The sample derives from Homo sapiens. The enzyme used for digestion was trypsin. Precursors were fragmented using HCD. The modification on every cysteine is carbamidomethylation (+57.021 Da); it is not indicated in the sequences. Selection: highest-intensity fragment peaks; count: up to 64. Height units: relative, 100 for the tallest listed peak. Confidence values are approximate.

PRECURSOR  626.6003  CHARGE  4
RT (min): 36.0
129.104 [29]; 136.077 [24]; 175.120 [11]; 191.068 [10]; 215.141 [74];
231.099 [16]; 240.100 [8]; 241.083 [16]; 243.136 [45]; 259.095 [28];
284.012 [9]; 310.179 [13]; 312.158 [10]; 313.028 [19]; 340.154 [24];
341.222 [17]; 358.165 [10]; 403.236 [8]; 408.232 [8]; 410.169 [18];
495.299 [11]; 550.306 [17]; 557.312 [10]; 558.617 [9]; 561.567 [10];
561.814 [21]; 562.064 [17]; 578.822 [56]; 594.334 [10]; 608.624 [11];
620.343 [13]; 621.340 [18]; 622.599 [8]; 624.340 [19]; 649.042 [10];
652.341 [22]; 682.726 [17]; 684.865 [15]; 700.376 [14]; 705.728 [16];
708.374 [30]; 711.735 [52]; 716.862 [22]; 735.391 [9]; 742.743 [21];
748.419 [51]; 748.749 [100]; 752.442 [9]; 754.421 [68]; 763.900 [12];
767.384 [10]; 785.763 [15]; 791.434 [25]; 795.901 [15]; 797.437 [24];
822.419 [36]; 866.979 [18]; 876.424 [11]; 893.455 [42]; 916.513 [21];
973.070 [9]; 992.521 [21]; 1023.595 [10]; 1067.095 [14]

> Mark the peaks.
310.179 y2 +YK, 495.299 y4 +GK, 624.340 y5 +E, 752.442 y6 +K, 866.979 y14^2, 916.513 y15^2 +V, 649.042 y16^3 +I, 682.726 y17^3 +T, 1067.095 y18^2 +S, 711.735 y18^3, 754.421 y19^3 +Q, 797.437 y20^3 +E, 243.136 b2 +LE, 129.104 y1-H2O, 215.141 a2, 136.077 imm(Y)

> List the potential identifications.
LEQSTIVKERGTVYFKEGKYK (confidence 99%)

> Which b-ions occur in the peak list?
b2.